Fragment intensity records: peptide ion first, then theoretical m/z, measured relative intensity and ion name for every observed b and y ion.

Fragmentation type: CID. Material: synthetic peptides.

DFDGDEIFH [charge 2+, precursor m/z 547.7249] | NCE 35
m=156.077;h=1 y1
m=263.103;h=34 b2
m=273.140;h=1 y4++
m=303.145;h=9 y2
m=330.653;h=1 y5++
m=359.164;h=1 y6++
m=378.130;h=18 b3
m=416.229;h=12 y3
m=435.151;h=3 b4
m=490.211;h=5 y8++
m=660.299;h=9 y5
m=679.221;h=4 b6
m=717.320;h=38 y6
m=792.305;h=4 b7
m=832.347;h=100 y7
m=939.373;h=2 b8

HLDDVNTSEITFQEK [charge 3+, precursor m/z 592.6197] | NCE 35
m=241.106;h=1 b4++
m=251.150;h=2 b2
m=276.145;h=7 y4++
m=276.155;h=7 y2
m=290.640;h=1 b5++
m=326.669;h=5 y5++
m=347.661;h=1 b6++
m=366.177;h=1 b3
m=383.211;h=17 y6++
m=398.185;h=27 b7++
m=404.214;h=15 y3
m=441.701;h=5 b8++
m=447.732;h=4 y7++
m=481.204;h=5 b4
m=491.248;h=14 y8++
m=506.223;h=24 b9++
m=541.772;h=6 y9++
m=551.282;h=56 y4
m=562.765;h=89 b10++
m=598.793;h=2 y10++
m=613.288;h=63 b11++
m=648.328;h=1 y11++
m=652.330;h=100 y5
m=686.823;h=8 b12++
m=694.315;h=16 b6
m=750.852;h=12 b13++
m=763.354;h=2 y13++
m=765.414;h=58 y6
m=795.363;h=13 b7
m=815.373;h=29 b14++
m=882.395;h=8 b8
m=894.457;h=28 y7
m=981.489;h=8 y8
m=1011.438;h=35 b9
m=1082.536;h=1 y9
m=1124.522;h=4 b10
m=1196.579;h=1 y10
m=1225.570;h=1 b11

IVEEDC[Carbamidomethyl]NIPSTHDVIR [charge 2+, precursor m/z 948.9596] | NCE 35
m=288.203;h=1 y2
m=342.202;h=1 b3
m=387.271;h=4 y3
m=462.749;h=1 y8++
m=471.245;h=1 b4
m=502.298;h=4 y4
m=519.291;h=1 y9++
m=586.272;h=5 b5
m=639.357;h=4 y5
m=698.314;h=5 b12++
m=713.841;h=1 y12++
m=740.405;h=3 y6
m=746.303;h=1 b6
m=805.362;h=1 b14++
m=827.437;h=5 y7
m=860.345;h=6 b7
m=892.418;h=3 y15++
m=924.490;h=100 y8
m=973.430;h=14 b8
m=1037.574;h=5 y9
m=1070.482;h=1 b9
m=1151.617;h=4 y10
m=1258.562;h=1 b11
m=1311.647;h=8 y11
m=1395.621;h=1 b12
m=1426.674;h=2 y12
m=1510.648;h=2 b13
m=1555.717;h=1 y13
m=1609.716;h=1 b14
m=1684.760;h=1 y14
m=1722.800;h=5 b15

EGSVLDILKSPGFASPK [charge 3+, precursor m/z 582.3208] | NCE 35
m=187.071;h=1 b2
m=244.166;h=3 y2
m=274.103;h=1 b3
m=275.155;h=1 y5++
m=303.666;h=1 y6++
m=331.198;h=4 y3
m=352.192;h=53 y7++
m=373.172;h=1 b4
m=395.708;h=17 y8++
m=402.235;h=3 y4
m=459.756;h=20 y9++
m=478.277;h=1 b9++
m=486.256;h=1 b5
m=516.298;h=34 y10++
m=521.793;h=1 b10++
m=549.303;h=5 y5
m=570.319;h=100 b11++
m=572.840;h=12 y11++
m=601.283;h=1 b6
m=606.325;h=17 y6
m=630.353;h=52 y12++
m=672.364;h=1 b13++
m=686.895;h=78 y13++
m=703.377;h=52 y7
m=707.882;h=1 b14++
m=714.367;h=1 b7
m=736.430;h=5 y14++
m=779.946;h=7 y15++
m=790.409;h=25 y8
m=808.456;h=2 y16++
m=827.451;h=1 b8
m=918.504;h=1 y9
m=955.546;h=1 b9
m=1042.578;h=1 b10
m=1144.672;h=1 y11